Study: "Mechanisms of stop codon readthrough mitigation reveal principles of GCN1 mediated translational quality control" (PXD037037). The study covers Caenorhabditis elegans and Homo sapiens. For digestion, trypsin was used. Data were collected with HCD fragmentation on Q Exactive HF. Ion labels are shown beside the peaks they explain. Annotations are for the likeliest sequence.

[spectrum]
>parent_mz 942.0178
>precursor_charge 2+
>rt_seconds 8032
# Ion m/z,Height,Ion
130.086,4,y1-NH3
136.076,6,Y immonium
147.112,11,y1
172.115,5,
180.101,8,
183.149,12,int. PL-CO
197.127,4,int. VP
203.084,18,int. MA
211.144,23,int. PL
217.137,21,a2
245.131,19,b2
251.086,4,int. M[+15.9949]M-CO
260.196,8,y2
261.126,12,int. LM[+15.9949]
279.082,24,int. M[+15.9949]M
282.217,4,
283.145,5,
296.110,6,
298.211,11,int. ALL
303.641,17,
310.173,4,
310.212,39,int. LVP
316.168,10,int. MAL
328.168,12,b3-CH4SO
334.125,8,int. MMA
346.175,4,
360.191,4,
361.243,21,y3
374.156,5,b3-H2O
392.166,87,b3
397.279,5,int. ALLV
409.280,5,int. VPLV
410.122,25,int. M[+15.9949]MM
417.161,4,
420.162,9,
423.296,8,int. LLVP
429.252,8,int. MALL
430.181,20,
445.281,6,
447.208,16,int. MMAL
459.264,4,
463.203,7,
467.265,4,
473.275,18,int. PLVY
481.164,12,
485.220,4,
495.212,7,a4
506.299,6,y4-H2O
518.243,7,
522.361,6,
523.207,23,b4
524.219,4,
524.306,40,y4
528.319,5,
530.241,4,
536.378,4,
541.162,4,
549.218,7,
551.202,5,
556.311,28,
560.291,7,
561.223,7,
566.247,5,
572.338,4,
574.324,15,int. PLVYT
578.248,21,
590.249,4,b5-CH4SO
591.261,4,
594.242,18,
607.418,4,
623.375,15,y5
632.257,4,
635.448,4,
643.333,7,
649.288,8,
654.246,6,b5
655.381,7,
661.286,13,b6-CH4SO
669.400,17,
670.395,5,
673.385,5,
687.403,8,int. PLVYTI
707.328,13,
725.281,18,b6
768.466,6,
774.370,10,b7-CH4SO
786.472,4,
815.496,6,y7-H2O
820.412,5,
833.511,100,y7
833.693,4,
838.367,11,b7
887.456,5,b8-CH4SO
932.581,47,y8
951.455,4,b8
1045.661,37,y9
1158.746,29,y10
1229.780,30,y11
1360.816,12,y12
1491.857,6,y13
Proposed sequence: MLM[+15.9949]MMALLVPLVYTIK
Assignment confidence: likely
Other candidates: M[+15.9949]LMMMALLVPLVYTIK [long shot]